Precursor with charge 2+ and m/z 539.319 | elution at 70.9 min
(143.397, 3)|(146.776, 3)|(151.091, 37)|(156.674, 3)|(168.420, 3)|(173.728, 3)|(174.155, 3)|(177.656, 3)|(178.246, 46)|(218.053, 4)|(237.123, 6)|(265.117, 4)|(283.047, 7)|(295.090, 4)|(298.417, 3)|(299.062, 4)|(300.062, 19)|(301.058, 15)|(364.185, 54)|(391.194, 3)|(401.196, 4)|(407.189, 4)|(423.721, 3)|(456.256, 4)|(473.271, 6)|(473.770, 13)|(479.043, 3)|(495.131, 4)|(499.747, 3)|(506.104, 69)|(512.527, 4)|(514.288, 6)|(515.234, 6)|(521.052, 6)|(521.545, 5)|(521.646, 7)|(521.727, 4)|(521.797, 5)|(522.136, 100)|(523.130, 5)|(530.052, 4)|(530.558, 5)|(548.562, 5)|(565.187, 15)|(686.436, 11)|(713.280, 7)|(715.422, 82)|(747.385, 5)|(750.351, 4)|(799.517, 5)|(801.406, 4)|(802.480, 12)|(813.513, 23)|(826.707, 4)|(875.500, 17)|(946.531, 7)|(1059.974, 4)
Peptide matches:
1. TYVLRLEAI	highly likely
Mods: none
Molecular formula: C50H84N12O14
Intensity explained: 18%
Bonds covered: 4 of 8
Protein match: Transmembrane protein 216 (TMEM216, Q9P0N5)
Stretches of unproven order: T1-Y2, L4-E7
Peak labels: 813.513 y7, 265.117 b2, 364.185 b3, 875.500 b7, 946.531 b8, 473.770 b8++, 237.123 a2

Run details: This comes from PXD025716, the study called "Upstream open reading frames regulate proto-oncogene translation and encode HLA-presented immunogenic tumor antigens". Taxonomy: Homo sapiens. Sample details: material: CD34-enriched hematopoietic progenitor cells from mobilized blood; clinical group: benign (no hematological malignancy); extract: HLA class I peptides (W6/32 immunoaffinity); method: nano-LC-MS/MS, Orbitrap Fusion Lumos, CID, positive. The peptides under study were measured in the absence of a protease digestion step. Precursors were fragmented using CID.